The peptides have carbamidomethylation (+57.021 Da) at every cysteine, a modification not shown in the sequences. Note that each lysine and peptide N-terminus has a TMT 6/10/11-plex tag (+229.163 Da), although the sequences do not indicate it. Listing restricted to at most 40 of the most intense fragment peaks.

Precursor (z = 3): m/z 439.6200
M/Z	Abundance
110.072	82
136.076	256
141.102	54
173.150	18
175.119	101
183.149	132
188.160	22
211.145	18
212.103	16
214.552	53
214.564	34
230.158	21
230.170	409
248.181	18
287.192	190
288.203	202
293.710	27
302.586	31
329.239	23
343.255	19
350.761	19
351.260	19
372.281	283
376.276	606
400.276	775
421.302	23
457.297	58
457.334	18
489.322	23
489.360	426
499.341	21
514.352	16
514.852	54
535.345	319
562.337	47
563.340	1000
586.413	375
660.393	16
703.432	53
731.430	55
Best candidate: GLYPAPLK
Match confidence: high, 99%
Theoretical neutral mass: 1315.8270 Da
Mass error: +8.5 ppm
Cleavages seen: 7 of 7
Species: Mus musculus
Neutral mass: 1315.838 Da
Order not shown by the fragments: none
What each peak is: 376.276 -> y1 +K, 489.360 -> y2 +L, 586.413 -> y3 +P, 293.710 -> y3(2+), 287.192 -> b1 +G, 400.276 -> b2 +L, 563.340 -> b3 +Y, 660.393 -> b4 +P, 731.430 -> b5 +A, 372.281 -> a2, 535.345 -> a3, 703.432 -> a5, 183.149 -> PL-CO internal, 211.145 -> PL internal, 136.076 -> imm. Y, 230.170 -> tag ion

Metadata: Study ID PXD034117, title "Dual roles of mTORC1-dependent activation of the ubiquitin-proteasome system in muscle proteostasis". This sample is of Mus musculus origin. Recorded for this sample: material: skeletal muscle. Digestion of the proteins employed trypsin. The instrument used was Q Exactive HF.